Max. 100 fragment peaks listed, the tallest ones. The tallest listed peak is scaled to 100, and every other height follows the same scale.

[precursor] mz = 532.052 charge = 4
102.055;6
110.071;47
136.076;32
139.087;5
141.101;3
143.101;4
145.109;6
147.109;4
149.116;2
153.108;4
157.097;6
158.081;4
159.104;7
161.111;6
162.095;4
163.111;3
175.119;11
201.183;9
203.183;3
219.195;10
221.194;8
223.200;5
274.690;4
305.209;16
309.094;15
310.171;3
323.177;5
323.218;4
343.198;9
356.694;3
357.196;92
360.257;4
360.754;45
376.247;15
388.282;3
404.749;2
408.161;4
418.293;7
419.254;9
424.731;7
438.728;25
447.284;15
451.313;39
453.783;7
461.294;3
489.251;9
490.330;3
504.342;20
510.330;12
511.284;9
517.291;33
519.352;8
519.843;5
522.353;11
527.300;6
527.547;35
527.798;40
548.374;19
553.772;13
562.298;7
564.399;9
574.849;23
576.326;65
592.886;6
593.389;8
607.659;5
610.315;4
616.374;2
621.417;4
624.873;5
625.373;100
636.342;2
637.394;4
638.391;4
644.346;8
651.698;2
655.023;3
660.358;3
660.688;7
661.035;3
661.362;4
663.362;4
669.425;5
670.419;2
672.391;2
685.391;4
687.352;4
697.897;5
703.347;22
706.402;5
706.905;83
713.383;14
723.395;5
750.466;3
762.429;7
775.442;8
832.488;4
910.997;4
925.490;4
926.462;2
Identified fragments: {"625.373": "y8++", "357.196": "b4++", "706.905": "y9++", "576.326": "b3", "110.071": "imm. H", "360.754": "y3++", "527.798": "precursor-NH3++++", "527.547": "precursor-H2O++++", "517.291": "y10+++", "136.076": "imm. Y", "438.728": "b5++", "574.849": "y7++", "703.347": "b10++", "305.209": "whole tag", "376.247": "b1", "447.284": "b2", "713.383": "b4", "553.772": "b7++", "510.330": "y6++", "175.119": "y1", "489.251": "b6++", "453.783": "y5++", "102.055": "imm. E", "697.897": "y9-H2O++", "610.315": "b8++", "685.391": "a4", "616.374": "y8-H2O++"}
Sequence: [iTRAQ8plex]-AAEHYTEIADIK[iTRAQ8plex]R
Probability correct: 0.99
Mods: an iTRAQ 8-plex tag on the N-terminus and an iTRAQ 8-plex tag on K12 | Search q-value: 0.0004 | From protein: Clathrin heavy chain (CHC, B7G4Y3) | Protein positions: 614-626 | Taxon: Phaeodactylum tricornutum | Observed mass: 2124.179 Da | Residues whose order the peaks leave open: A9-D10, I11-K12

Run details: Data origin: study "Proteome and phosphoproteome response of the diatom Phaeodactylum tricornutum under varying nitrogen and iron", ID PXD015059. Source organism: Phaeodactylum tricornutum. Sample details: material: cells. Digestion protease: trypsin. Data were collected on LTQ Orbitrap Velos.